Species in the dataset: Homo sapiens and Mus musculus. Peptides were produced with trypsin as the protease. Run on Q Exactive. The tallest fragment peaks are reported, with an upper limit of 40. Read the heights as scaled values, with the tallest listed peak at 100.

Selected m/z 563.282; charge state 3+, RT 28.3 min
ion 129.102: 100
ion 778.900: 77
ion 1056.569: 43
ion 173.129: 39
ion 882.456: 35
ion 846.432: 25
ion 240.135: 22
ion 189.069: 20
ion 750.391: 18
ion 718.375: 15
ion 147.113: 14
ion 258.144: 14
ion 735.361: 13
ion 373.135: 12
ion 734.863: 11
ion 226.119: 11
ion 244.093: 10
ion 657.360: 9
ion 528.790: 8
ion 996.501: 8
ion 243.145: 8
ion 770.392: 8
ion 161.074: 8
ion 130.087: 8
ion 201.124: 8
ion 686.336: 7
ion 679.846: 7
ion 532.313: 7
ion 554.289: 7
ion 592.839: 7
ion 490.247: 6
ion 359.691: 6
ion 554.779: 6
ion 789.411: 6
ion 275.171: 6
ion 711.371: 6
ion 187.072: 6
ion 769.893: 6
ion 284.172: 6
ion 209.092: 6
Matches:
  MGGEEKPIGAGEEKQK: 0.99
Mods: none; Elemental formula: C70H118N20O26S; Calculated monoisotopic mass: 1686.8247 Da; Explained intensity: 68%; Observed mass: 1686.824 Da; Residues the ladder does not order: G3-E4, P7-I8, G11-E12, E13-K14
Annotated peaks: 147.113 (y1); 275.171 (y2); 532.313 (y4); 718.375 (y6); 359.691 (y6++); 789.411 (y7); 846.432 (y8); 1056.569 (y10); 528.790 (y10++); 592.839 (y11++); 657.360 (y12++); 750.391 (y14++); 778.900 (y15++); 189.069 (b2); 129.102 (y1-H2O); 130.087 (y1-NH3); 258.144 (y2-NH3); 769.893 (y15-H2O++); 770.392 (y15-NH3++); 161.074 (a2); 187.072 (int. GE); 244.093 (int. GGE); 373.135 (int. GGEE)